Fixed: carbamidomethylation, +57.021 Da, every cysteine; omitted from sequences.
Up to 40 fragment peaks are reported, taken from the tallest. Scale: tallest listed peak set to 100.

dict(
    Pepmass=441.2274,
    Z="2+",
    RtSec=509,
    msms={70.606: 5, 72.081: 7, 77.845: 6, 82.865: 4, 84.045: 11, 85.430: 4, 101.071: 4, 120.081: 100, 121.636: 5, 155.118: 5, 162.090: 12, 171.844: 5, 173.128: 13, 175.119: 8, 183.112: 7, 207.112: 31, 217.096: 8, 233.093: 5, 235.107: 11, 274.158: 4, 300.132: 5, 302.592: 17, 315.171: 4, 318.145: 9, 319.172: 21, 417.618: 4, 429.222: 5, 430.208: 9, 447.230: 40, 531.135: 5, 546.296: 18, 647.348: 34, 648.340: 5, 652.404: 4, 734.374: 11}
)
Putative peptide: FSTVQGSR
Match confidence: 0.99
Runners-up: none close
PTMs: none | Theoretical neutral mass: 880.4403 Da | Intensity explained: 75% | Backbone bonds with an ion: 6 of 7 | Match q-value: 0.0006 | Source protein: Catalase (ASPBRDRAFT_35995, A0A1L9UYS1) | Position in protein: 117-124 | Taxon: Aspergillus brasiliensis | Residues the ladder does not order: G6-S7
Fragment matches: 175.12 y1 | 319.17 y3 | 447.23 y4 | 546.30 y5 | 647.35 y6 | 734.37 y7 | 235.11 b2 | 429.22 y4-18 | 430.21 y4-17 | 315.17 y6-18(2+) | 217.10 b2-18 | 318.15 b3-18 | 207.11 a2 | 72.08 imm V | 84.05 imm Q-17 | 101.07 imm Q | 120.08 imm F

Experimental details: This sample is of Aspergillus brasiliensis CBS 101740 origin. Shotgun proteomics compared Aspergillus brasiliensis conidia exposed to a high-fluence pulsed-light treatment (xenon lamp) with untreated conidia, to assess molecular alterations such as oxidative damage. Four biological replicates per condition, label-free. Digestion of the proteins employed trypsin. Acquisition instrument: Q Exactive HF.